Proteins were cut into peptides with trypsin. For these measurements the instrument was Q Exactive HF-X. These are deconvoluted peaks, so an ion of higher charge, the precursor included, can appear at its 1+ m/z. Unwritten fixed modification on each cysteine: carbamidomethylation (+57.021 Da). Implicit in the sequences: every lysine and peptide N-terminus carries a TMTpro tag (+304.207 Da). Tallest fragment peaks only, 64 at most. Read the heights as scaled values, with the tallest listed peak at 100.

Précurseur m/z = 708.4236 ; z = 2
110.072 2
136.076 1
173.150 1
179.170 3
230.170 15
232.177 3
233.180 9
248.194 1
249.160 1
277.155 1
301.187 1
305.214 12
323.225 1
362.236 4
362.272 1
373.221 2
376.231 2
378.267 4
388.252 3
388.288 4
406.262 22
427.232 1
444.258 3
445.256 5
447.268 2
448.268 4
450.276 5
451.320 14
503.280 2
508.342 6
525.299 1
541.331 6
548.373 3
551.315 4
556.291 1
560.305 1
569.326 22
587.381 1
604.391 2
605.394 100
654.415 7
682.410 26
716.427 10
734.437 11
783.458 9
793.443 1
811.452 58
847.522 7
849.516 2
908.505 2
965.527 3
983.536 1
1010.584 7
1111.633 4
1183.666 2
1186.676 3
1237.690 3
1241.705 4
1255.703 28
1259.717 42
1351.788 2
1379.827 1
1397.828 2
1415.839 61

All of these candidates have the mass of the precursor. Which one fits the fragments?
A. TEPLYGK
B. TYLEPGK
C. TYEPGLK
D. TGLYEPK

Option: B; peptide: TYLEPGK. In terms of matched b and y ions, the counts are 6 for A, 12 for B, 6 for C and 5 for D.

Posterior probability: 99%
Peak annotations: 136.076 (immonium Y); 249.160 (internal YL-CO); 277.155 (internal YL); 305.214 (intact tag); 378.267 (a_1); 406.262 (b_1); 451.320 (y_1); 508.342 (y_2); 541.331 (a_2); 551.315 (b_2-H2O); 569.326 (b_2); 587.381 (y_3-H2O); 605.394 (y_3); 654.415 (a_3); 682.410 (b_3); 716.427 (y_4-H2O); 734.437 (y_4); 783.458 (a_4); 793.443 (b_4-H2O); 811.452 (b_4); 847.522 (y_5); 908.505 (b_5); 965.527 (b_6); 1010.584 (y_6); 1415.839 (p)